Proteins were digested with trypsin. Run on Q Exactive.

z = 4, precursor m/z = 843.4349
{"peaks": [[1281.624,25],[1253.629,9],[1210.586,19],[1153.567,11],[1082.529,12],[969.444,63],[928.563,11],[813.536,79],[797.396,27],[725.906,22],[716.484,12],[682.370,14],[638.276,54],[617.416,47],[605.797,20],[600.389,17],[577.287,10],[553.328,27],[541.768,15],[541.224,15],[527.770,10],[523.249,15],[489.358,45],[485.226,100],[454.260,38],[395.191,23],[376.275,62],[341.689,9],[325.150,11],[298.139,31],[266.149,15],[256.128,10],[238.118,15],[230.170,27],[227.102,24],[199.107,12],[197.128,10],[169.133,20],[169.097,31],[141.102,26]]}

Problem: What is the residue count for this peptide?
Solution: The peptide has 29 residues.

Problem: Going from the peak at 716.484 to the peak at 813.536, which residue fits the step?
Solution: The gap is 97.052, which matches proline (P), residue mass 97.053.

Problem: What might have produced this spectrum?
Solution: [+229.1629]-SHVEDGDIAGAPASSPEAPPAEQDPVQLK[+229.1629]
ID confidence: near certain, 99%
Not ruled out: none found

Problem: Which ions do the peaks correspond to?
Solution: y1 (376.275); y2 (489.358); y3 (617.416); y4 (716.484); y5 (813.536); y6 (928.563); y11²⁺ (725.906); b2 (454.260); b3 (553.328); b4 (682.370); b4²⁺ (341.689); b5 (797.396); b7 (969.444); b7²⁺ (485.226); b8 (1082.529); b8²⁺ (541.768); b9 (1153.567); b9²⁺ (577.287); b10 (1210.586); b10²⁺ (605.797); b11 (1281.624); y3-NH3 (600.389); a11 (1253.629); internal AP-CO (141.102); internal AP (169.097); internal PV-CO (169.133); internal PV (197.128); internal PE-CO (199.107); internal PE (227.102); internal PAS-H2O (238.118); internal PAS (256.128); internal APP (266.149); internal PEA (298.139); internal PEAP (395.191); internal PPAEQ (523.249); internal PAEQD (541.224); internal PPAEQD (638.276); intact tag (230.170)